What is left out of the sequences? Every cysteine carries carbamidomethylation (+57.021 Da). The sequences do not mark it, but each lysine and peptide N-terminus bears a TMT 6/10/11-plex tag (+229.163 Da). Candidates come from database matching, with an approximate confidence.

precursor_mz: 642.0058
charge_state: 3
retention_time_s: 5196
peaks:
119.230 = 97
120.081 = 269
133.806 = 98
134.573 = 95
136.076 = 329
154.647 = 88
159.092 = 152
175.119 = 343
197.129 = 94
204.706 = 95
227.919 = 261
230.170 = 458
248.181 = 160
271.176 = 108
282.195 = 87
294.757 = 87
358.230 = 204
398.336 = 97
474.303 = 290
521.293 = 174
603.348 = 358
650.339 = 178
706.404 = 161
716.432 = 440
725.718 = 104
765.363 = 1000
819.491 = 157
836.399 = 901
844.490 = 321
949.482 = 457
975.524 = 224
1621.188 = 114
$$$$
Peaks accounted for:
765.363 → b4
836.399 → b5
230.170 → intact tag
949.482 → b6
716.432 → y6
603.348 → y5
175.119 → y1
136.076 → imm Y
844.490 → y7
474.303 → y4
975.524 → y8
358.230 → b1
650.339 → b3
521.293 → b2
271.176 → y2-NH3
Possible sequences:
  QYEDALMQLESVLR: 0.99
Backbone bonds with an ion: 11 of 13
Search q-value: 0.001
From protein: Cytochrome P450 20A1 (CYP20A1, Q6UW02)
Residues: 223-236
Protein's organism: Homo sapiens
Residues whose order the peaks leave open: S11-L13

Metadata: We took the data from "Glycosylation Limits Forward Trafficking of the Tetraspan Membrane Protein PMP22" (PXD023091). Source organism: Homo sapiens. The sample: strain: HEK293; material: cell lysate; treatment: anti-myc co-immunoprecipitation (PMP22 bait); extract: anti-myc immunoprecipitate; method: TMT 6-plex, MudPIT LC-MS/MS. Proteins were subjected to digestion with trypsin. These are HCD spectra.